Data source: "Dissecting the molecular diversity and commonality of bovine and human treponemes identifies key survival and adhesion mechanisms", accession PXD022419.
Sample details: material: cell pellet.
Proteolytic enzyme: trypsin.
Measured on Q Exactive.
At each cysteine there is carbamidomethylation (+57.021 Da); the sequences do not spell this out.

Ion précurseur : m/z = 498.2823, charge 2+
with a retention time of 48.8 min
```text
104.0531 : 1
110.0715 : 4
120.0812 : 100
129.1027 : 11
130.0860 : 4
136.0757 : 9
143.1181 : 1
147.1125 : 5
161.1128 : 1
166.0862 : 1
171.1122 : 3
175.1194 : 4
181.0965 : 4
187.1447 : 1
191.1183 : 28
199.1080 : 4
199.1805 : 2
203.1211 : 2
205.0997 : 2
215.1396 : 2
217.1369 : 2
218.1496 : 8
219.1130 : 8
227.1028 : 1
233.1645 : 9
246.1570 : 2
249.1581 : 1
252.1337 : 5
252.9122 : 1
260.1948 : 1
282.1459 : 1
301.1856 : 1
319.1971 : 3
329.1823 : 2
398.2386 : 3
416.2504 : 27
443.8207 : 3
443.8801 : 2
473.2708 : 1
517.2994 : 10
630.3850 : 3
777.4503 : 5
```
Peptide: AFFITPTAK (very strong, 99%)
PTMs: none; Chemical formula: C49H74N10O12; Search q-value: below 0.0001; Neutral mass: 994.550 Da; Order not shown by the fragments: A1-F2
What each peak is: y(1) (147.1125); y(2) (218.1496); y(3) (319.1971); y(4) (416.2504); y(5) (517.2994); y(6) (630.3850); y(7) (777.4503); b(2) (219.1130); y(1)-H2O (129.1027); y(1)-NH3 (130.0860); y(3)-H2O (301.1856); y(4)-H2O (398.2386); a(2) (191.1183); internal TP-CO (171.1122); internal TP-H2O (181.0965); internal IT-CO (187.1447); internal TP (199.1080); internal IT (215.1396); Imm-F (120.0812)